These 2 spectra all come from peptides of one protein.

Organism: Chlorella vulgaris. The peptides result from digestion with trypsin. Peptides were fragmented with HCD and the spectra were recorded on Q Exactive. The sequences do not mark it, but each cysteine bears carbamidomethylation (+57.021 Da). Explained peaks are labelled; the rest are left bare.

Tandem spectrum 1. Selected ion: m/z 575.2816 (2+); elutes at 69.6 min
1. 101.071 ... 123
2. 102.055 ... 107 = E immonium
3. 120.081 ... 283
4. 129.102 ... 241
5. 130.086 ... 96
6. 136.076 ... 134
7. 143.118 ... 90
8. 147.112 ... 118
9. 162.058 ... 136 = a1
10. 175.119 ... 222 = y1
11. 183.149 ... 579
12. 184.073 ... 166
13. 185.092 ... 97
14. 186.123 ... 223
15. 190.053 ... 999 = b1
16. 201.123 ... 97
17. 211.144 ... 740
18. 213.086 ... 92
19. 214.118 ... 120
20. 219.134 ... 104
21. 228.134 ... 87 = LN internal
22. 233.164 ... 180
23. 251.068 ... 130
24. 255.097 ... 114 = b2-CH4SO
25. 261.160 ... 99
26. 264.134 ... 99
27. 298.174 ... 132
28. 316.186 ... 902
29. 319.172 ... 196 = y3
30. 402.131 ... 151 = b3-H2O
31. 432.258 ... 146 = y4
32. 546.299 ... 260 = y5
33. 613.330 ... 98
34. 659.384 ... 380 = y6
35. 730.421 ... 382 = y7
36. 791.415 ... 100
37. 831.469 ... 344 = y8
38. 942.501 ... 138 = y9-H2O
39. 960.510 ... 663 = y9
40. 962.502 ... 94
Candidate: (+42.01)-M(+15.99)ETALNLGSR
Estimated probability: 99%

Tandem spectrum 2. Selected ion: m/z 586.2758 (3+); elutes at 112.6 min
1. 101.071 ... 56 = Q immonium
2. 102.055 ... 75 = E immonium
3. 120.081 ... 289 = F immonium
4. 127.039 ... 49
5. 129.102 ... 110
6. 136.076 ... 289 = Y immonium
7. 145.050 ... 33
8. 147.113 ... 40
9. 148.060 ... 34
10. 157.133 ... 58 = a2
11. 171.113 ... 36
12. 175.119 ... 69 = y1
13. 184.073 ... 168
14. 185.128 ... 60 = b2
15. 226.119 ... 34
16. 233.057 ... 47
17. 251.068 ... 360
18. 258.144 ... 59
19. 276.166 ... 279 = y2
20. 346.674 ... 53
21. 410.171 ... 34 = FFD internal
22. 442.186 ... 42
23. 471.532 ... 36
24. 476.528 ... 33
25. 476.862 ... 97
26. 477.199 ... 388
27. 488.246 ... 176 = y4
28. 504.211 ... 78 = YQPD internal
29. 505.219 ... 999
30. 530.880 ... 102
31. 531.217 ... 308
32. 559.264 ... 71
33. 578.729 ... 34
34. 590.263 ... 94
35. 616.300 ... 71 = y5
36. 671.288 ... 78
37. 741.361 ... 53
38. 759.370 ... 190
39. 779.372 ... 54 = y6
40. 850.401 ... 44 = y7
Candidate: LAFFDPSEAYQPDTR
Estimated probability: 99%

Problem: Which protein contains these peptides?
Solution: Uncharacterized protein (D9Q98_007705, A0A9D4YTM5).

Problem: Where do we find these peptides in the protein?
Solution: METALNLGSR (1-10), LAFFDPSEAYQPDTR (58-72).

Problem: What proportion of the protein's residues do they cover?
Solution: They account for 25 of the protein's 206 residues (12%).